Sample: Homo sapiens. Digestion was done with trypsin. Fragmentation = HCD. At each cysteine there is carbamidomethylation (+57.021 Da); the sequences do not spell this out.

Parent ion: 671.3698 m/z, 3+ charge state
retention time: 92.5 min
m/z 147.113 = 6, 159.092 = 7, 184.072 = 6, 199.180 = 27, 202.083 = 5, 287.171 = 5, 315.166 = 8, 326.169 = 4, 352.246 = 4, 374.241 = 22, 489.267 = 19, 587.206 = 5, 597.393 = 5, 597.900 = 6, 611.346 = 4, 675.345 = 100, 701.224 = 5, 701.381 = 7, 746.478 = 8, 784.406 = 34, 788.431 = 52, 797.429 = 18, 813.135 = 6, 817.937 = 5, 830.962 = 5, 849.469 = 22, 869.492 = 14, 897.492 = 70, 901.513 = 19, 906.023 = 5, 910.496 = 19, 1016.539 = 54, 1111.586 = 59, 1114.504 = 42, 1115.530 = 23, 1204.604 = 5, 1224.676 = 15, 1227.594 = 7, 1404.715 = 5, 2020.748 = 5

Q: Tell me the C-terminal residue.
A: K = lysine.

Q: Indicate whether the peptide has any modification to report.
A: Yes, the peptide bears carbamylation on the N-terminus.

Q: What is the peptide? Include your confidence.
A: (+43.01)-SAIARQGGLVDLLWDGGLK
Confidence: 99%

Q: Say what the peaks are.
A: y1 = 147.113, W immonium = 159.092, b2-H2O = 184.072, b2 = 202.083, a3 = 287.171, b3 = 315.166, y4 = 374.241, y5 = 489.267, y6 = 675.345, b8 = 784.406, y7 = 788.431, y16^2+ = 849.469, a9 = 869.492, b9 = 897.492, y8 = 901.513, y17^2+ = 906.023, y9 = 1016.539, b11 = 1111.586, b12 = 1224.676

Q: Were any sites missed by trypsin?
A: Count: 1. Location: after R5.